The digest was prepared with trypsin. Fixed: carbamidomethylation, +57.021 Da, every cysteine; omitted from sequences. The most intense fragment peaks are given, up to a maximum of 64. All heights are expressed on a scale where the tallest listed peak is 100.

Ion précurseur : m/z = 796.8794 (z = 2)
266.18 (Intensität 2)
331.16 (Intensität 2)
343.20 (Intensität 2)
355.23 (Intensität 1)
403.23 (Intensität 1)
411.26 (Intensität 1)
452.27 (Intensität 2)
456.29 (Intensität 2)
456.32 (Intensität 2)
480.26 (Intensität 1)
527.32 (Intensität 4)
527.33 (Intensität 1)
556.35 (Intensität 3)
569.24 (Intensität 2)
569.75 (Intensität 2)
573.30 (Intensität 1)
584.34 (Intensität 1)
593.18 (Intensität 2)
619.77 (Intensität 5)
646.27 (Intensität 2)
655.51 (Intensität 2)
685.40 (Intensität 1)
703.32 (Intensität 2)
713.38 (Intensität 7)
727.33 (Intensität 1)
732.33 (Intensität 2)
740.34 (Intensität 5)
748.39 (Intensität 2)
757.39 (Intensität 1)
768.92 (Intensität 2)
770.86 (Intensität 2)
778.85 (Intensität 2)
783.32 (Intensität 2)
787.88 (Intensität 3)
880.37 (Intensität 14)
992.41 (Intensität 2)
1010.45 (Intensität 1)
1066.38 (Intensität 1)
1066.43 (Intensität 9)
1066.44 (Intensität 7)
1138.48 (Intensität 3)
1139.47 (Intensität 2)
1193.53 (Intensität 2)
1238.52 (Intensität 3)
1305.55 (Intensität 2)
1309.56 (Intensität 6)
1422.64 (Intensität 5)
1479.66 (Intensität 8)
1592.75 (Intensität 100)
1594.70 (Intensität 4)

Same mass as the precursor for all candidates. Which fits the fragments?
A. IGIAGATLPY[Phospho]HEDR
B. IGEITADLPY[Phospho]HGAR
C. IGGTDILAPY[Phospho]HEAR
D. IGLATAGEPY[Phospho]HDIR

Selected: D, IGLATAGEPY[Phospho]HDIR. Series b and y, matched ions: 8 for A, 3 for B, 3 for C and 17 for D.

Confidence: 99%
Assigned peaks: 355.23 is b4; 403.23 is y3; 456.29 is b5; 527.32 is b6; 556.35 is a7; 569.24 is y9 2+; 584.34 is b7; 593.18 is internal PY[Phospho]HD; 619.77 is y10 2+; 646.27 is y11-H2O 2+; 703.32 is y12-NH3 2+; 713.38 is b8; 740.34 is y13 2+; 783.32 is y5; 787.88 is prec-H2O 2+; 880.37 is y6; 1066.43 is y8; 1238.52 is y10; 1305.55 is b12; 1309.56 is y11; 1422.64 is y12; 1479.66 is y13; 1592.75 is prec